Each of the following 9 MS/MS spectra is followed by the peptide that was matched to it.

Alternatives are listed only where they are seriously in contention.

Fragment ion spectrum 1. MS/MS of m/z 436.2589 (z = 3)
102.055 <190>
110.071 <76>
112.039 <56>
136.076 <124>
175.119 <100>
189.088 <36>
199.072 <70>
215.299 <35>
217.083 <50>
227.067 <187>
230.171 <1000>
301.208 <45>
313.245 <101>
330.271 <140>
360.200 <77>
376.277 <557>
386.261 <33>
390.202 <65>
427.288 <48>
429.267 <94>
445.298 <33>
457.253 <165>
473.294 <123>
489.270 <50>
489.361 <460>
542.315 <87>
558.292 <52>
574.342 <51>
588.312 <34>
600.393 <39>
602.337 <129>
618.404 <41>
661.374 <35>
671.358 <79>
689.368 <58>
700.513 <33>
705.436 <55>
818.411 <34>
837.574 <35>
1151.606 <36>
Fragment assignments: y1 (376.277); y2 (489.361); y3 (618.404); y4 (705.436); b3 (602.337); b4 (689.368); b5 (818.411); y3-H2O (600.393); b2-H2O (227.067); b4-H2O (671.358); a1 (102.055); a2 (217.083); a3 (574.342); a4 (661.374); K[+229.1629]S-H2O internal (427.288); K[+229.1629]S internal (445.298); DK[+229.1629] internal (473.294); cleaved tag (230.171)
Likeliest peptide: [+42.0106]-SDK[+229.1629]SELK[+229.1629], 99%
Theoretical neutral mass: 1305.7546 Da; From protein: Cytoplasmic dynein 1 intermediate chain 2 (DYNC1I2, Q13409)

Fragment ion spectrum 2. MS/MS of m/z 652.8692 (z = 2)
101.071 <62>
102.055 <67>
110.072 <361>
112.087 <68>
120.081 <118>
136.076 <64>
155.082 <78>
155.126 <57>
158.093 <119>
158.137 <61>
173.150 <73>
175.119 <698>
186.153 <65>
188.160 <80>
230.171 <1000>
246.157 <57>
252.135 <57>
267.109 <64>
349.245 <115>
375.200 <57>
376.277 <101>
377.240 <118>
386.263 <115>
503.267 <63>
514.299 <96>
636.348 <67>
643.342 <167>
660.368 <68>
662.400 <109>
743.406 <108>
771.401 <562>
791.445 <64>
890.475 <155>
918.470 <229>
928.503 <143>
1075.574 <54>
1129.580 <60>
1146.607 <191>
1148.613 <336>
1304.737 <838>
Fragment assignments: y1 (175.119); y5 (662.400); y6 (791.445); y7 (928.503); b1 (377.240); b2 (514.299); b3 (643.342); b4 (771.401); b5 (918.470); y1-NH3 (158.093); a1 (349.245); a4 (743.406); a5 (890.475); precursor (1304.737); HE internal (267.109); Q immonium (101.071); E immonium (102.055); H immonium (110.072); R-NH3 immonium (112.087); F immonium (120.081); cleaved tag (230.171)
Likeliest peptide: [+229.1629]-FHEQFIVR, 99%
Theoretical neutral mass: 1303.7240 Da; From protein: Fragile X messenger ribonucleoprotein 1 (FMR1, Q06787)

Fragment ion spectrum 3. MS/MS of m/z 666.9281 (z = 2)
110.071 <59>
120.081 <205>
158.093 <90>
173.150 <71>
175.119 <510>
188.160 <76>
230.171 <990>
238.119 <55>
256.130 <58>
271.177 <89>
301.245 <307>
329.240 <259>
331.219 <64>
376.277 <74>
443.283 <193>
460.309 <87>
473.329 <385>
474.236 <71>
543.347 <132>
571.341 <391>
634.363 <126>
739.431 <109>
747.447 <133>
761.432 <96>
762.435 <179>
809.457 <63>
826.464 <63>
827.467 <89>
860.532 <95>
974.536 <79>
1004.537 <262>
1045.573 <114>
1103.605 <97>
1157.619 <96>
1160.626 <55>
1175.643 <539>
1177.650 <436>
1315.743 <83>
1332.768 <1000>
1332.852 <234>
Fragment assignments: y1 (376.277); y2 (473.329); b1 (331.219); b4 (634.363); b5 (747.447); b6 (860.532); precursor (1332.852); cleaved tag (230.171)
Likeliest peptide: [+229.1629]-TTTTIIPK[+229.1629], 90%
Theoretical neutral mass: 1331.8430 Da; From protein: RNA exonuclease 1 homolog (REXO1, Q8N1G1)

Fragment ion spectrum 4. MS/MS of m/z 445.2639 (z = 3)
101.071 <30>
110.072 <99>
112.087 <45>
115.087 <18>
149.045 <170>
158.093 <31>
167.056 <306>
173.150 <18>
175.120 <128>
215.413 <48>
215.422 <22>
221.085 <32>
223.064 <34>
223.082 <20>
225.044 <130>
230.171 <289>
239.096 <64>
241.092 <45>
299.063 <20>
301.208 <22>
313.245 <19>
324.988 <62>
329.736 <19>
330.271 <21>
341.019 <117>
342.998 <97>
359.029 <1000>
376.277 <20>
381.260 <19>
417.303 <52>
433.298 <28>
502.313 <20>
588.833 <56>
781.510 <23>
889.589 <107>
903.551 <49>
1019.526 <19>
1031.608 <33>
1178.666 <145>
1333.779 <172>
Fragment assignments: y1 (175.120); b1 (301.208); b2^2+ (329.736); b4 (903.551); b5 (1031.608); y1-NH3 (158.093); precursor (1333.779); Q immonium (101.071); R-NH3 immonium (112.087); cleaved tag (230.171)
Likeliest peptide: [+229.1629]-AK[+229.1629]MNQQR, 90%
Theoretical neutral mass: 1332.7702 Da

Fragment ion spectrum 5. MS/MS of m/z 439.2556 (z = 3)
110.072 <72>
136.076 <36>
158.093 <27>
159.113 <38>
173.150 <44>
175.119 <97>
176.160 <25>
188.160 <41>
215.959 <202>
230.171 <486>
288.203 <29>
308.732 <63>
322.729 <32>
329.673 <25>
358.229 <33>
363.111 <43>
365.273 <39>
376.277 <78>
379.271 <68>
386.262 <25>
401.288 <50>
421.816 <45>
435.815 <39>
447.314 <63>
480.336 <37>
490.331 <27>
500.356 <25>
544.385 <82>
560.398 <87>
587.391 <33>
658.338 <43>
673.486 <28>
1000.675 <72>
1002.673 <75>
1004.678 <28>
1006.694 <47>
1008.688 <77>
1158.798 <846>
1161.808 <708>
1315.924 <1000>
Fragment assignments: y1 (175.119); y2 (288.203); y3 (401.288); y4 (500.356); y5 (587.391); b1 (358.229); b4 (658.338); y1-NH3 (158.093); cleaved tag (230.171)
Likeliest peptide: [+229.1629]-QENGASVILR, 90%
Theoretical neutral mass: 1314.7459 Da; From protein: Elongation factor 1-delta (EEF1D, P29692)

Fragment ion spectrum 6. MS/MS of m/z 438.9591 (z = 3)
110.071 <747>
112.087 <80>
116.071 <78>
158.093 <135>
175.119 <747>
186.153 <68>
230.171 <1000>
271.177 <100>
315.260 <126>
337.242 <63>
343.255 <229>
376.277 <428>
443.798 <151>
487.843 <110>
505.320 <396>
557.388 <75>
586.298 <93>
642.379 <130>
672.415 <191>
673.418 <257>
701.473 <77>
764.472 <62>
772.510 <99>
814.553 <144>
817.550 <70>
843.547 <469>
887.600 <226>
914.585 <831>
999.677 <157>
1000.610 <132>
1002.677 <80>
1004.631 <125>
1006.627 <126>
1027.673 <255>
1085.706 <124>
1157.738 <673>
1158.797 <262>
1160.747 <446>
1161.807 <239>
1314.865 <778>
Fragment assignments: y1 (175.119); b2 (701.473); b3 (772.510); b4 (843.547); b5 (914.585); b6 (1027.673); y1-NH3 (158.093); y2-NH3 (271.177); a6 (999.677); precursor (1314.865); R-NH3 immonium (112.087); cleaved tag (230.171)
Likeliest peptide: [+229.1629]-NK[+229.1629]AAALLR, 99%
Theoretical neutral mass: 1313.8549 Da; From protein: Uracil-DNA glycosylase (UNG, P13051)

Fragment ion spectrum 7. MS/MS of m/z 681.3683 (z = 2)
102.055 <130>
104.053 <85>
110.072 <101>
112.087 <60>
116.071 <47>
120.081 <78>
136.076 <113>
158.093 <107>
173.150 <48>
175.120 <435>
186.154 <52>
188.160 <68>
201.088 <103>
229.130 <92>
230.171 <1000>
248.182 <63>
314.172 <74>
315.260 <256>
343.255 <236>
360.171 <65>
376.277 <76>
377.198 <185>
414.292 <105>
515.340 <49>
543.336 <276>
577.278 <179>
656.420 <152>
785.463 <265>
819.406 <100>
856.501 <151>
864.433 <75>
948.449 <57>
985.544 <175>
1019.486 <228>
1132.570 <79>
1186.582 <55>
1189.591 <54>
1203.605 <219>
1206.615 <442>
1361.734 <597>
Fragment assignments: y1 (175.120); y3 (377.198); y5 (577.278); y7 (819.406); y8 (948.449); y9 (1019.486); b1 (343.255); b2 (414.292); b3 (543.336); b4 (656.420); b5 (785.463); b6 (856.501); b7 (985.544); y1-NH3 (158.093); y2-NH3 (229.130); y3-NH3 (360.171); a1 (315.260); a3 (515.340); precursor (1361.734); AE internal (201.088); AEI internal (314.172); E immonium (102.055); M immonium (104.053); R-NH3 immonium (112.087); cleaved tag (230.171)
Likeliest peptide: [+229.1629]-IAEIEAEMAR, 99%
Theoretical neutral mass: 1360.7223 Da; From protein: Developmentally-regulated GTP-binding protein 1 (DRG1, Q9Y295)

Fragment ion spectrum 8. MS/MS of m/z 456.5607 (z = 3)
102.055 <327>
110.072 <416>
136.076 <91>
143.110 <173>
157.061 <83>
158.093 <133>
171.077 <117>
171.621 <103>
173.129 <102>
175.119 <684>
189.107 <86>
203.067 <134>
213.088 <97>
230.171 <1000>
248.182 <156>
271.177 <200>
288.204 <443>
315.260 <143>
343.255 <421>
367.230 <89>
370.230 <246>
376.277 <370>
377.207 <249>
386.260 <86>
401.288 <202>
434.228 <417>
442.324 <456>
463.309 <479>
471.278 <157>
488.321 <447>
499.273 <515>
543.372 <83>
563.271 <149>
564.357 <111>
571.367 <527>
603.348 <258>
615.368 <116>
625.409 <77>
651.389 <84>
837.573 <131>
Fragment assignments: y1 (175.119); y2 (288.204); y3 (401.288); y4 (488.321); y5 (603.348); b1 (377.207); b2 (434.228); b3 (563.271); y1-NH3 (158.093); y2-NH3 (271.177); b2-CH4SO (370.230); b3-CH4SO (499.273); E immonium (102.055); cleaved tag (230.171)
Likeliest peptide: [+229.1629]-M[+15.9949]GESDDSILR, 99%
Theoretical neutral mass: 1366.6601 Da; From protein: Small ribosomal subunit protein eS21 (RPS21, P63220)

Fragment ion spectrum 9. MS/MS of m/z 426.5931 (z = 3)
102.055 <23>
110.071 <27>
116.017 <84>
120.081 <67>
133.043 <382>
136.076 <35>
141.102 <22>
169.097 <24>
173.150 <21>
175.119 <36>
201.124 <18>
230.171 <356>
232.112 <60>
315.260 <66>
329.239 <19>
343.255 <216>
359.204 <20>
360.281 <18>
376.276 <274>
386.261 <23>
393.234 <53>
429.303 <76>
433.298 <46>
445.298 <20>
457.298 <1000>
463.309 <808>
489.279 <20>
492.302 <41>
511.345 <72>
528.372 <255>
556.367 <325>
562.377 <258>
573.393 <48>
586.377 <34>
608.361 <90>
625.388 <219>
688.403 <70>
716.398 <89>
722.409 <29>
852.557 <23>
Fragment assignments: y1 (376.276); y2 (463.309); y3 (562.377); y4 (722.409); b1 (343.255); b2 (457.298); b3 (556.367); b4 (716.398); y2-H2O (445.298); a1 (315.260); a2 (429.303); a3 (528.372); a4 (688.403); C(cam) immonium (133.043); cleaved tag (230.171)
Likeliest peptide: [+229.1629]-LNVC[+57.0215]VSK[+229.1629], 99%
Theoretical neutral mass: 1276.7579 Da

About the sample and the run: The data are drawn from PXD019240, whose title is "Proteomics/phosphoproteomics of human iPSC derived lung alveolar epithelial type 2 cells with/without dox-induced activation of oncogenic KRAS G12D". organism=Homo sapiens. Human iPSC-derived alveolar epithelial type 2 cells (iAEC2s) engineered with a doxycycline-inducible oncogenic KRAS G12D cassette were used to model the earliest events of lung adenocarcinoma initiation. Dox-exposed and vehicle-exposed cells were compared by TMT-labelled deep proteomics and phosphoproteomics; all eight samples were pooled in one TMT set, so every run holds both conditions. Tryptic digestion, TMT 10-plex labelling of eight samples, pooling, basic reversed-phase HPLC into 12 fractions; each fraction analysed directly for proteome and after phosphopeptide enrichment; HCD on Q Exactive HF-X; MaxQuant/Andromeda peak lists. Peptides were produced with trypsin as the protease. Instrument for these spectra: Q Exactive HF-X. Charge deconvolution was applied to those fragments whose charge was readable.